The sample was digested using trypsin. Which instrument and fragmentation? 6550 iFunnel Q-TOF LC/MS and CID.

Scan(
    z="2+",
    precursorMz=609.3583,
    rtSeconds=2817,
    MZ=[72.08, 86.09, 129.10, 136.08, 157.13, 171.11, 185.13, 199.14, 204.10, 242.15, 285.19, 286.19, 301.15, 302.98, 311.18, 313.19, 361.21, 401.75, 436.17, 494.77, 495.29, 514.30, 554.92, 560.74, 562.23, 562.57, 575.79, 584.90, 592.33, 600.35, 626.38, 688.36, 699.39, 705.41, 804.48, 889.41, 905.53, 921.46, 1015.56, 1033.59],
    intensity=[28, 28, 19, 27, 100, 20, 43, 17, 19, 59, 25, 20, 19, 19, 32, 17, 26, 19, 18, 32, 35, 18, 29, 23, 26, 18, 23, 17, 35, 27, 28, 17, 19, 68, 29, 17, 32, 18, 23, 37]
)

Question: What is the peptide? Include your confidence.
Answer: ALGATVIGTVSTK [99%]

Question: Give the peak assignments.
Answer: 72.08 V immonium | 86.09 L/I immonium | 157.13 a2 | 171.11 internal-LG | 185.13 b2 | 242.15 b3 | 285.19 a4 | 313.19 b4 | 495.29 b6-H2O | 592.33 y6 | 600.35 p-H2O^2 | 626.38 b7 | 705.41 y7 | 804.48 y8 | 905.53 y9 | 1015.56 y11-H2O | 1033.59 y11

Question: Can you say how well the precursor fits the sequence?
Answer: Theoretical m/z = 609.3586, thus error = -0.5 ppm.

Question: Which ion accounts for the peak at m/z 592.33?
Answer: m/z 592.33 = y6; the last 6 residues (GTVSTK), charge 1+.

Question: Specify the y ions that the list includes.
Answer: y6, y7, y8, y9 and y11.

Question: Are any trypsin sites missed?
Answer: The peptide contains none.